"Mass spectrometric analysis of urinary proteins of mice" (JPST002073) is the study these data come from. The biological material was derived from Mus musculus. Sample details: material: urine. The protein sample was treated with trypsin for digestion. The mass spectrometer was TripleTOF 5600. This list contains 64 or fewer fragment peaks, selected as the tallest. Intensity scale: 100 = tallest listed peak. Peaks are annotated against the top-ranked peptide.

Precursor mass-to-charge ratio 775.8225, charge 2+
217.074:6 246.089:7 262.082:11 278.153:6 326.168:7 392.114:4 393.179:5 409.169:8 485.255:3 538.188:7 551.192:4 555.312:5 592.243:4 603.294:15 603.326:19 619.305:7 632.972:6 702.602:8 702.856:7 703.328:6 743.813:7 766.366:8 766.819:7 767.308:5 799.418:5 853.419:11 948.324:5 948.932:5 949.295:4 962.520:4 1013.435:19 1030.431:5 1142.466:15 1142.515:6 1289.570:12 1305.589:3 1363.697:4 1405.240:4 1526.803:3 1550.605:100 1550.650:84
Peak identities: {"262.08": "b2", "278.15": "y2", "326.17": "int(PLD)", "393.18": "y3", "538.19": "b4", "551.19": "int(NFEC(+57.02))", "603.33": "y5", "743.81": "p-CH4SO²⁺", "766.37": "y6", "766.82": "p-H2O²⁺", "767.31": "p-NH3²⁺", "853.42": "y7", "948.32": "b7", "1013.44": "y8", "1142.47": "y9", "1289.57": "y10"}
Candidate: M(+15.99)NFEC(+57.02)SYPLDMK
Confidence: almost certain, 99%
Calculated mass: 1549.6251 Da
Precursor mass error: +3.4 ppm
Matched intensity: 32%
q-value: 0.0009
Protein match: Uromodulin (Umod, Q91X17)
Protein's organism: Mus musculus
Neutral mass: 1549.630 Da
Order not shown by the fragments: M1-N2, P8-L9, M11-K12